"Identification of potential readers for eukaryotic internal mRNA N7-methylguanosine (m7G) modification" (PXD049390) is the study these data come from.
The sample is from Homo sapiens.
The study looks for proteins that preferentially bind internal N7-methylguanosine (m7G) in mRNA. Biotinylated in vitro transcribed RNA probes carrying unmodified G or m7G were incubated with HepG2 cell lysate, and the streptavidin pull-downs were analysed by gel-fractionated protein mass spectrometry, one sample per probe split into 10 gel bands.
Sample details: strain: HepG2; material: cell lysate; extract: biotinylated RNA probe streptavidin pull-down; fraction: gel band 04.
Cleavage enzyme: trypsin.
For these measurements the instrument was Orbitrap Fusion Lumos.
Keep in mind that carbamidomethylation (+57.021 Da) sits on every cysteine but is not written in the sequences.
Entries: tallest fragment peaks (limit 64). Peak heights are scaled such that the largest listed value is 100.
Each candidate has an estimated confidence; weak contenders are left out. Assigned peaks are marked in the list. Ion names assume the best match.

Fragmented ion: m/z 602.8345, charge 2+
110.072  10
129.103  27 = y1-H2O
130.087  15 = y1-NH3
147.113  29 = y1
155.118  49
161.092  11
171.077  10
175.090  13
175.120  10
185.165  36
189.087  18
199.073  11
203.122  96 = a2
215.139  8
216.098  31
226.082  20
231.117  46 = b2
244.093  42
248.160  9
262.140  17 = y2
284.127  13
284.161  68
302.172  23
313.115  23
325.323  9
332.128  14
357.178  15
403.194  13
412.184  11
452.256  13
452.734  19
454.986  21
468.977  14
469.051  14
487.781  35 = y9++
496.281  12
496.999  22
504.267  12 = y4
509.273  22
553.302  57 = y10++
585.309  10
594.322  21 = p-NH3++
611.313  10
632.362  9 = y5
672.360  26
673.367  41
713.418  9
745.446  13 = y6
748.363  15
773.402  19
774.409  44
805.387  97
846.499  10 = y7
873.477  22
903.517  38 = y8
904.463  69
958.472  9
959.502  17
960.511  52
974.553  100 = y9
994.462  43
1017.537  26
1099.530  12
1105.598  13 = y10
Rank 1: VMAGTLKLEDK
Reliability: 0.99
Molecular formula: C52H93N13O17S | Mass error: +0.9 ppm | Backbone bonds with an ion: 9 of 10 | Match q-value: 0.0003 | Source protein: Pescadillo homolog (PES1, O00541) | Order not fixed by the main ion series: L8-E9
Probably co-isolated: STLVGHDTFTK, 2+, precursor 603.31. Ions: 189.087 -> b2 | 248.160 -> y2 | 302.172 -> b3 | 496.281 -> y4 | 748.363 -> y6 | 805.387 -> y7 | 958.472 -> b9 | 1017.537 -> y9